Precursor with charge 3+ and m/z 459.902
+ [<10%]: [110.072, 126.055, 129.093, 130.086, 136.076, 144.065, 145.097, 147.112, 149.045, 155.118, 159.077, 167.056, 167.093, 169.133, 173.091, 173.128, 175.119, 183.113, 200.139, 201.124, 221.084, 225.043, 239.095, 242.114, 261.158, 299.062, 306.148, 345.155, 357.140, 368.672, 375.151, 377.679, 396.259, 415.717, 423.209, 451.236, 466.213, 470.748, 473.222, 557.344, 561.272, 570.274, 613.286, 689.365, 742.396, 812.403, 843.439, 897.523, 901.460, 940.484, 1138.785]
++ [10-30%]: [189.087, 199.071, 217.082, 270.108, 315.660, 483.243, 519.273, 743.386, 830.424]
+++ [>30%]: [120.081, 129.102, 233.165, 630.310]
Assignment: FIDTASIFGH(+57.02)GR (confidence 0.70)
Identified fragments: immonium H at 110.072, immonium F at 120.081, int(TA-CO) at 145.097, int(AS) at 159.077, int(TA) at 173.091, int(SI-CO) at 173.128, y1 at 175.119, int(SI-H2O) at 183.113, int(DT-CO) at 189.087, int(DT-H2O) at 199.071, int(SI) at 201.124, int(DT) at 217.082, a2 at 233.165, b2 at 261.158, y5 2+ at 315.660, int(DTAS) at 375.151, y7 2+ at 415.717, y8 2+ at 451.236, y4-NH3 at 466.213, y4 at 483.243, y5-NH3 at 613.286, y5 at 630.310, y6 at 743.386, y7-H2O at 812.403, y7 at 830.424, y8 at 901.460

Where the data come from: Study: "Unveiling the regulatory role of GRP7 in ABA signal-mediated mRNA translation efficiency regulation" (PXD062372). The origin of the sample is Arabidopsis thaliana. Enzyme: trypsin. The peptide ions were fragmented by HCD.